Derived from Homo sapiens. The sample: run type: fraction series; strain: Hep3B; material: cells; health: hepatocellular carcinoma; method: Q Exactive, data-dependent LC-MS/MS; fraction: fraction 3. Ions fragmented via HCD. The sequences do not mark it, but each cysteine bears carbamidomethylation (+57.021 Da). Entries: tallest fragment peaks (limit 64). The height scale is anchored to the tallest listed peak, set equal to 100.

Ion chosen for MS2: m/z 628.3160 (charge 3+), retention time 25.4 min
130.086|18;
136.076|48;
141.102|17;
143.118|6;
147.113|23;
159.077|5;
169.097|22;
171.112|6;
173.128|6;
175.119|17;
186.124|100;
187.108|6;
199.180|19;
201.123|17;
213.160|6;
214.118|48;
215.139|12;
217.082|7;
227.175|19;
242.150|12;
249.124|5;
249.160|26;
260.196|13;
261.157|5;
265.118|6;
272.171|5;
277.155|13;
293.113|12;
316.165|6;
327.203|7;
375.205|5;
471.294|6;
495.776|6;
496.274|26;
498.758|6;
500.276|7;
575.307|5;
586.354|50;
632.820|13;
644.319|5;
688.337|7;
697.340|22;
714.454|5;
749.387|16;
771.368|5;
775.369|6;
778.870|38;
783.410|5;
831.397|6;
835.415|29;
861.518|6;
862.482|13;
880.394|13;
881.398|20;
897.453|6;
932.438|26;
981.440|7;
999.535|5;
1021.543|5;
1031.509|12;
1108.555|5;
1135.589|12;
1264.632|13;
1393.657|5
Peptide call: NVIYEENCFKPQTIK 0.99
Modifications: only the fixed ones
Chemical formula: C84H131N21O26S
Intensity explained: 58%
Backbone bonds with an ion: 11 of 14
Protein: ERO1-like protein alpha (ERO1A, Q96HE7)
Organism: Homo sapiens
Observed mass: 1881.926 Da
Order taken from the database: N1-V2, P11-T13
Marked peaks:
  186.124 a2
  586.354 y5
  214.118 b2
  136.076 Y immonium
  778.870 y12 2+
  835.415 y13 2+
  249.160 int IY-CO
  147.113 y1
  697.340 y11 2+
  130.086 y1-NH3
  277.155 int IY
  632.820 y10 2+
  1264.632 y10
  260.196 y2
  215.139 int TI
  1135.589 y9
  293.113 int YE
  327.203 b3
  688.337 y11-H2O 2+
  861.518 y7
  213.160 int VI
  471.294 y4-H2O
  265.118 int YE-CO
  1021.543 y8
  714.454 y6